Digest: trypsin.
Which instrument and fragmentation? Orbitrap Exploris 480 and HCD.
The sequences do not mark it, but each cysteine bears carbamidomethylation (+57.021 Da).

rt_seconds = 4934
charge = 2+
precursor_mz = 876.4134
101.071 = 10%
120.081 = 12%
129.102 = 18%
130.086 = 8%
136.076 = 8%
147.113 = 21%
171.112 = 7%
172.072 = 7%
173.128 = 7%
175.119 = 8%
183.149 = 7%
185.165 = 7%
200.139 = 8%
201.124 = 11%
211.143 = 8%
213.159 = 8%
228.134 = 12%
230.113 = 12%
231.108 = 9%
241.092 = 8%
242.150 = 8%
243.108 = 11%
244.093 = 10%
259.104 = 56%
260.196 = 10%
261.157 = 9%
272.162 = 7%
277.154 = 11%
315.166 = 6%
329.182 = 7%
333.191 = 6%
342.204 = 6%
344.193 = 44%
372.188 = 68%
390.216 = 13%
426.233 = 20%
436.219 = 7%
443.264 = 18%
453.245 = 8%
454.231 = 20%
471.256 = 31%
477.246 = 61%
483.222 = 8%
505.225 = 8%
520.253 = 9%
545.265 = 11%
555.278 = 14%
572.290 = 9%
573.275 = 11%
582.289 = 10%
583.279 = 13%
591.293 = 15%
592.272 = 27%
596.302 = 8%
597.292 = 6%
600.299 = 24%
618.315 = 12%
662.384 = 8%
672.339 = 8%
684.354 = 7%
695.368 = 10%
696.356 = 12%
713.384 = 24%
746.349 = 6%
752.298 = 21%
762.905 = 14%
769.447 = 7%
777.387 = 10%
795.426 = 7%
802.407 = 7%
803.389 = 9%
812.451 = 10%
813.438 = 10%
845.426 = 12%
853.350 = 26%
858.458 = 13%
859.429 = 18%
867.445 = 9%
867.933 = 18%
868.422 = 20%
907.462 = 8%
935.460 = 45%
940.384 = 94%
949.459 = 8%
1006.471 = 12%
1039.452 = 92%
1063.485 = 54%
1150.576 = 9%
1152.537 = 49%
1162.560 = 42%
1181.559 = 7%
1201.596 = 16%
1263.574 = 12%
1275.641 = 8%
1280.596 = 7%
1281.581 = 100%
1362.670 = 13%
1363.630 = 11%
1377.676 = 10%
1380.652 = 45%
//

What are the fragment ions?
y1 +K = 147.113, y2 +W = 333.191, y3 +G = 390.216, y4 +S = 477.246, y5 +N(deam) = 592.272, y6 +C = 752.298, y7 +T = 853.350, y8 +S = 940.384, y9 +V = 1039.452, y10 +I = 1152.537, y11 +E = 1281.581, y12 +V = 1380.652, b3 +GSN = 259.104, b4 +L = 372.188, b5 +V = 471.256, b6 +E = 600.299, b7 +I = 713.384, b8 +V = 812.451, y1-H2O = 129.102, y1-NH3 = 130.086, y11-H2O = 1263.574, y12-NH3 = 1363.630, b3-H2O = 241.092, b5-H2O = 453.245, b5-NH3 = 454.231, b6-H2O = 582.289, b7-H2O = 695.368, b7-NH3 = 696.356, b8-NH3 = 795.426, a3 = 231.108, a4 = 344.193, a5 = 443.264, int. LV-CO = 185.165, int. NL-CO = 200.139, int. LV = 213.159, int. NL = 228.134, int. SNL = 315.166, int. LVE = 342.204

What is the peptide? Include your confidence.
GSNLVEIVSTCN(deam)SGWK
Confidence in the match: firm

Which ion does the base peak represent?
m/z 1281.581, ion y11, the last 11 residues (EIVSTCNSGWK), charge 1+.

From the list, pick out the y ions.
y1, y2, y3, y4, y5, y6, y7, y8, y9, y10, y11 and y12.

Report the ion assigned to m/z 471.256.
m/z 471.256 is b5: the first 5 residues (GSNLV), charge 1+.

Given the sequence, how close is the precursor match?
The calculated m/z is 876.4171, so the error is -4.2 ppm.